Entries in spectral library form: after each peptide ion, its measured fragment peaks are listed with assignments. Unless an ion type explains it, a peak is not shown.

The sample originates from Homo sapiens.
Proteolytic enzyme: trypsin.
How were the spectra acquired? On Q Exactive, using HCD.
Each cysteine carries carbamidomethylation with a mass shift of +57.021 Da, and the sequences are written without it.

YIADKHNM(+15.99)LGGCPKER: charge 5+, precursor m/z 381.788
803.387;24 <y7>
746.362;7 <y6>
689.345;2 <y5>
657.802;3 <y11++>
625.810;4 <y11-CH4SO++>
589.278;3 <y10++>
543.593;10 <y14+++>
529.310;59 <y4>
520.247;8 <y13+++ 13C>
519.916;7 <y13+++>
458.737;8 <y8++>
438.874;8 <y11+++>
432.257;12 <y3>
402.195;35 <y7++>
373.683;4 <y6++>
345.171;6 <y5++>
304.161;9 <y2>
265.158;15 <y4++>
262.085;3 <internal-NM(+15.99)>
252.109;3 <internal-HN>
249.160;21 <a2>
244.130;3 <internal-DK>
226.155;6 <internal-PK>
175.119;14 <y1>
136.076;100 <immonium Y>
133.043;13 <immonium C(cam)>
Match probability: 99%

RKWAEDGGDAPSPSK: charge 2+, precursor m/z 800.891
1270.587;39 <b12>
1252.570;19 <b12-H2O>
1242.594;8 <a12>
1086.501;53 <b10>
1058.507;7 <a10>
1015.461;100 <b9>
815.391;17 <y9>
792.377;28 <precursor-NH3++>
791.889;31 <precursor-H2O++>
786.393;38 <b6>
671.369;5 <b5>
586.320;46 <y6>
515.286;36 <y5>
497.274;7 <y5-H2O>
418.233;8 <y4>
331.199;98 <y3>
313.187;8 <y3-H2O>
234.145;16 <y2>
185.092;9 <internal-PS>
147.113;15 <y1>
130.086;4 <y1-NH3>
129.103;14 <y1-H2O>
Match probability: 99%

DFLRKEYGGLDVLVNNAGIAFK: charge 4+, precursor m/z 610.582
1393.712;7 <b12>
1294.645;15 <b11>
1179.619;6 <b10>
1066.527;5 <b9>
933.521;12 <y9>
916.490;10 <y9-NH3>
834.449;42 <y8>
817.424;20 <y8-NH3>
789.432;13 <b6>
754.403;17 <b13++ 13C>
753.902;16 <b13++>
744.891;5 <b13-H2O++>
720.407;21 <y7>
703.379;5 <y7-NH3>
697.361;43 <b12++>
688.354;9 <b12-H2O++>
660.382;5 <b5>
647.826;100 <b11++>
639.315;5 <b11-NH3++>
638.822;6 <b11-H2O++>
606.366;24 <y6>
590.312;20 <b10++>
535.326;43 <y5>
532.288;8 <b4>
478.304;6 <y4>
365.219;31 <y3>
357.150;7 <internal-NNAG>
343.161;9 <internal-GGLD>
294.182;24 <y2>
277.154;6 <y2-NH3>
263.103;12 <b2>
242.150;14 <internal-AGI>
235.108;20 <a2>
229.093;8 <internal-NN>
214.119;5 <internal-VN>
171.113;7 <internal-GL>
Match probability: 99%